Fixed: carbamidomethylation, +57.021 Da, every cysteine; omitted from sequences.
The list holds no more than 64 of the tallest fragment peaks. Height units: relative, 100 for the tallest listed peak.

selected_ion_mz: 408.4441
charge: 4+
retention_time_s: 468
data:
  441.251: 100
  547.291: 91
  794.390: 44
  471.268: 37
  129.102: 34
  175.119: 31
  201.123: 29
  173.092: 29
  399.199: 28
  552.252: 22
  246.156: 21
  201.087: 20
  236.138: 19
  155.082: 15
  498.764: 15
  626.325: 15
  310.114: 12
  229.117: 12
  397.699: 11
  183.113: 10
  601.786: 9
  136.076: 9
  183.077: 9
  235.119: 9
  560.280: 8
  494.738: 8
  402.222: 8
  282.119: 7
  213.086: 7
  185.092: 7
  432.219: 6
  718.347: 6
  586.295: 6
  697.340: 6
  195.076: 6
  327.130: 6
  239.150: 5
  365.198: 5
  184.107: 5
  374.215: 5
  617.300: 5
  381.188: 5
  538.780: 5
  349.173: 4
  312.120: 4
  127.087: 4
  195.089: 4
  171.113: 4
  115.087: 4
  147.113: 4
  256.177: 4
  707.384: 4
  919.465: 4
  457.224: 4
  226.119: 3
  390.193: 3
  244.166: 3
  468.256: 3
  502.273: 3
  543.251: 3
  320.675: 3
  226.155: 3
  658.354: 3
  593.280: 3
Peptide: VEAEVDGHPHQGEAR
Chance of being right: 0.99
PTMs: none
Chemical formula: C67H103N23O25
Intensity explained: 28%
Cleavages seen: 10 of 14
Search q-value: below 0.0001
Source protein: Alpha-2-macroglobulin (MXAN_0585, Q1DES0)
Location: 378-392
Marked peaks: 175.12: y1, 246.16: y2, 432.22: y4, 560.28: y5, 697.34: y6, 349.17: y6++, 794.39: y7, 397.70: y7++, 494.74: y9++, 552.25: y10++, 601.79: y11++, 229.12: b2, 543.25: y5-NH3, 457.22: y8-H2O++, 201.12: a2, 310.11: DGH internal

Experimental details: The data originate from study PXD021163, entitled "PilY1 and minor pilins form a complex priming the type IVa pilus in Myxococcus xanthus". Material from Myxococcus xanthus DK 1622 was analysed. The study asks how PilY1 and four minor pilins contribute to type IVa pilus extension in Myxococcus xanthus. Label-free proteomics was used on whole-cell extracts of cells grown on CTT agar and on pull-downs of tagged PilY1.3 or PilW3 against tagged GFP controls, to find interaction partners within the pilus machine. Sample details: strain: DK1622 derivative. The peptides come from proteins digested with trypsin. The instrument used was Q Exactive.